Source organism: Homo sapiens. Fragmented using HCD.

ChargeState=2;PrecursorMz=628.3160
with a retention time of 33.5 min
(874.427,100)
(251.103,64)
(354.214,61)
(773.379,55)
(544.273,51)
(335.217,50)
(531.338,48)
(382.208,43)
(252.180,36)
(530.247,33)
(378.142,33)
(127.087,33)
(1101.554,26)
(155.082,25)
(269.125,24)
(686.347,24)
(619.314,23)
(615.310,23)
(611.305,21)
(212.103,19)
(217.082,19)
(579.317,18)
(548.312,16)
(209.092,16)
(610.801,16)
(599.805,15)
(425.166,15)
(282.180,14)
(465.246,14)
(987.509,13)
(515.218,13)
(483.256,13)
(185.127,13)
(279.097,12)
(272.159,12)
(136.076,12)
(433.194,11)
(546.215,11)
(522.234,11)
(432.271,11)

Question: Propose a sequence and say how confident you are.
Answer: {"GPGGLTSAAPAGGDK": 0.99}

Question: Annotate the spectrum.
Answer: 544.273 is y6 | 615.310 is y7 | 686.347 is y8 | 773.379 is y9 | 874.427 is y10 | 987.509 is y11 | 1101.554 is y13 | 599.805 is y14^2+ | 155.082 is b2 | 212.103 is b3 | 269.125 is b4 | 382.208 is b5 | 483.256 is b6 | 465.246 is b6-H2O | 127.087 is a2 | 354.214 is a5 | 619.314 is precursor-H2O^2+ | 272.159 is int. GLT

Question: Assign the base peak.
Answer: For m/z 874.427, the assignment is y10: the last 10 residues (TSAAPAGGDK), charge 1+.

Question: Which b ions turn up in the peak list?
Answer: b2, b3, b4, b5 and b6.

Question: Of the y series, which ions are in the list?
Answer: y6, y7, y8, y9, y10, y11, y13 and y14.

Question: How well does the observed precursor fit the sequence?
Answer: The calculated m/z is 628.3175, so the error is -2.4 ppm.